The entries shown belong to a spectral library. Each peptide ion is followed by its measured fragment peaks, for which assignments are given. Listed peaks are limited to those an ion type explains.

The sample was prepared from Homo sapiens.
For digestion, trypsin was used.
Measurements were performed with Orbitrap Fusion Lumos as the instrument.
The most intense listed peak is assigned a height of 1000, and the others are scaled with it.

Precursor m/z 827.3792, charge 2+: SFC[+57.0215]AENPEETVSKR
> MZ=175.119|INT=159 y1
> MZ=204.080|INT=69 int(C[+57.0215]A-CO)
> MZ=207.112|INT=266 a2
> MZ=232.074|INT=121 int(C[+57.0215]A)
> MZ=235.106|INT=142 b2
> MZ=361.118|INT=206 int(C[+57.0215]AE)
> MZ=390.249|INT=76 y3
> MZ=395.137|INT=192 b3
> MZ=475.163|INT=91 int(C[+57.0215]AEN)
> MZ=489.311|INT=90 y4
> MZ=590.365|INT=111 y5
> MZ=719.408|INT=109 y6
> MZ=848.435|INT=96 y7
> MZ=945.499|INT=1000 y8
> MZ=1042.500|INT=99 y9-NH3
> MZ=1059.543|INT=511 y9
> MZ=1188.586|INT=387 y10
> MZ=1259.616|INT=266 y11
> MZ=1419.634|INT=103 y12
How sure: near certain

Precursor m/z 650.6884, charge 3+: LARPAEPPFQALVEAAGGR
> MZ=175.119|INT=245 y1
> MZ=368.210|INT=281 b7^2
> MZ=431.236|INT=491 y5
> MZ=560.280|INT=846 y6
> MZ=589.818|INT=629 b11^2
> MZ=638.366|INT=1000 b6
> MZ=656.861|INT=199 y13^2
> MZ=657.361|INT=300 y13^2 13C
> MZ=659.351|INT=750 y7
> MZ=735.422|INT=287 b7
> MZ=772.431|INT=323 y8
> MZ=843.470|INT=435 y9
> MZ=979.550|INT=297 b9
> MZ=1090.571|INT=344 b10-NH3
How sure: near certain

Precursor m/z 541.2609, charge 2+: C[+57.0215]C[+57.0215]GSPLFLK
> MZ=120.080|INT=558 F immonium
> MZ=129.102|INT=335 y1-H2O
> MZ=130.086|INT=203 y1-NH3
> MZ=133.042|INT=508 a1
> MZ=147.112|INT=420 y1
> MZ=260.196|INT=309 y2
> MZ=293.075|INT=115 a2
> MZ=321.068|INT=251 b2
> MZ=358.212|INT=185 int(PLF)
> MZ=378.091|INT=80 b3
> MZ=407.264|INT=240 y3
> MZ=465.124|INT=125 b4
> MZ=532.256|INT=192 precursor-H2O^2
> MZ=617.404|INT=513 y5
> MZ=657.253|INT=79 b6-H2O
> MZ=675.260|INT=148 b6
> MZ=704.434|INT=122 y6
> MZ=761.454|INT=1000 y7
> MZ=921.483|INT=307 y8
How sure: near certain

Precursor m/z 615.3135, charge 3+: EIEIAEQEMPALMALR
> MZ=169.096|INT=55 int(PA)
> MZ=215.139|INT=150 a2
> MZ=225.123|INT=43 b2-H2O
> MZ=243.133|INT=47 b2
> MZ=258.109|INT=115 int(EQ)
> MZ=359.241|INT=69 y3
> MZ=372.177|INT=95 b3
> MZ=386.230|INT=218 y7^2
> MZ=490.279|INT=118 y4
> MZ=538.288|INT=66 b5-H2O
> MZ=603.365|INT=204 y5
> MZ=674.396|INT=144 y6
> MZ=771.454|INT=1000 y7
> MZ=902.495|INT=61 y8
> MZ=942.442|INT=76 b8
How sure: near certain

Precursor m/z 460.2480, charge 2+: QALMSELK
> MZ=102.055|INT=285 E immonium
> MZ=104.052|INT=112 M immonium
> MZ=129.102|INT=1000 y1-H2O
> MZ=130.086|INT=174 y1-NH3
> MZ=147.112|INT=557 y1
> MZ=172.109|INT=110 a2
> MZ=182.092|INT=120 b2-H2O
> MZ=183.076|INT=113 b2-NH3
> MZ=200.103|INT=279 b2
> MZ=260.197|INT=561 y2
> MZ=295.177|INT=110 b3-H2O
> MZ=296.161|INT=115 b3-NH3
> MZ=451.242|INT=557 precursor-H2O^2
> MZ=476.272|INT=508 y4
> MZ=607.311|INT=438 y5
> MZ=642.290|INT=293 b6-H2O
> MZ=720.401|INT=546 y6
How sure: near certain